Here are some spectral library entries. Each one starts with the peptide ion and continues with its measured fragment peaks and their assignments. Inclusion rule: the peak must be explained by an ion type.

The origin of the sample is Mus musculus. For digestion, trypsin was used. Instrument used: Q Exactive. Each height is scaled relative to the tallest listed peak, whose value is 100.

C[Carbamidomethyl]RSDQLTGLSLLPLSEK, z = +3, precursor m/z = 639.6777
147.113 6 y1
173.128 13 internal-LS-28
183.149 10 internal-LP-28
201.124 21 internal-LS
211.144 15 internal-LP
258.143 12 y2-18
363.187 30 y3
427.216 10 internal-PLSE
459.706 8 b8(2+)
519.196 28 b4
555.306 12 y5-18
573.323 100 y5
647.256 41 b5
686.405 22 y6
732.346 19 a6
760.345 14 b6
799.488 15 y7
861.371 13 b7
886.525 31 y8
918.409 32 b8
1100.524 15 b10-18
1118.541 16 b10
1119.536 18 b10+i
Estimated probability: 0.99

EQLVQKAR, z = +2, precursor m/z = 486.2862
72.081 86 Imm-V
84.045 56 Imm-E-18
84.081 59 Imm-K-17
86.097 100 Imm-L/I
101.071 18 Imm-Q
102.055 39 a1
175.118 33 y1
240.098 57 b2-18
258.108 50 b2
353.181 24 b3-18
374.251 36 y3
477.278 19 precursor-18(2+)
502.310 77 y4
601.376 68 y5
714.459 54 y6
Estimated probability: 0.98

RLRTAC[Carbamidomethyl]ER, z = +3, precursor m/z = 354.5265
74.061 57 Imm-T
84.045 71 Imm-E-18
86.097 83 Imm-L/I
102.055 38 Imm-E
112.087 72 Imm-R-17
133.043 57 Imm-C(cam)
157.108 17 y1-18
158.092 22 y1-17
175.119 100 y1
213.650 27 b3(2+)
253.166 17 b2-17
270.192 24 b2
287.134 17 y2-17
304.160 14 y2
348.522 14 precursor-18(3+)
348.852 24 precursor-17(3+)
444.723 21 y7-17(2+)
447.164 13 y3-17
453.233 54 y7(2+)
464.191 62 y3
535.232 42 y4
636.279 27 y5
Estimated probability: 0.99

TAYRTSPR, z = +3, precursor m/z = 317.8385
70.066 66 Imm-P
74.060 100 a1
112.087 19 Imm-R-17
136.075 49 Imm-Y
145.097 53 a2
158.092 9 y1-17
173.092 6 b2
175.118 23 y1
255.145 13 y2-17
272.171 9 y2
308.678 8 y5(2+)
359.203 7 y3
390.211 51 y6(2+)
425.728 50 y7(2+)
460.251 18 y4
508.252 6 internal-YRTS
599.325 13 y5-17
762.386 4 y6-17
Estimated probability: 0.99